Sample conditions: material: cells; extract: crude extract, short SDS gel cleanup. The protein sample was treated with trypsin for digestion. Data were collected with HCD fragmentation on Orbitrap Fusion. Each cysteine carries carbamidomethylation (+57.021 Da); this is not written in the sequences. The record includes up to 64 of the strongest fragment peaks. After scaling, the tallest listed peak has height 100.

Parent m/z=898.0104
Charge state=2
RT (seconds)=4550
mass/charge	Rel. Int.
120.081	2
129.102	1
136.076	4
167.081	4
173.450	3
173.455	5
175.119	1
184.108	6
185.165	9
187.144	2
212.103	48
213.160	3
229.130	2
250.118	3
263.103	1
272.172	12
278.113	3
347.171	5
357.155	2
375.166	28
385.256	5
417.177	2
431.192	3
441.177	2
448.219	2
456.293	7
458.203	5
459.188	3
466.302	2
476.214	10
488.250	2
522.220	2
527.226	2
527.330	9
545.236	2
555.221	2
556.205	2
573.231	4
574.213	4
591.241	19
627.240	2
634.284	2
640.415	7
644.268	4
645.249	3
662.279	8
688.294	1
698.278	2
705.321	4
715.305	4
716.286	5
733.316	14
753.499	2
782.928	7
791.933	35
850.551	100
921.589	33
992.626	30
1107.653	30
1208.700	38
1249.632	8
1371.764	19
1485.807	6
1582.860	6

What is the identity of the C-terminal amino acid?
That is arginine (R).

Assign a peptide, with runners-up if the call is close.
LVPNYTDAAPILAALPR, 99%

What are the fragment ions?
y1 (175.119); y2 (272.172); y3 (385.256); y4 (456.293); y5 (527.330); y6 (640.415); y7 (753.499); y8 (850.551); y9 (921.589); y10 (992.626); y11 (1107.653); y12 (1208.700); y13 (1371.764); y14 (1485.807); y15 (1582.860); y15++ (791.933); b2 (213.160); y15-H2O++ (782.928); a2 (185.165); internal-PN-CO (184.108); internal-PN (212.103); internal-NY-CO (250.118); internal-NY (278.113); internal-PNY (375.166); internal-PILAA (466.302); internal-PNYT (476.214); internal-PNYTD (591.241); internal-PNYTDA (662.279); Y immonium (136.076)

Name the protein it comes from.
Oxidoreductase, YkgE/YkgF-like (SMUL_1318, A0AA86ALB8, Sulfurospirillum multivorans), residues 236 to 252.

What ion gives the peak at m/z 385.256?
Peak at m/z 385.256, assigned y3: the last 3 residues (LPR), charge 1+.

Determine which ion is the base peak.
It is y8 at m/z 850.551: the last 8 residues (PILAALPR), charge 1+.

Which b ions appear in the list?
b2.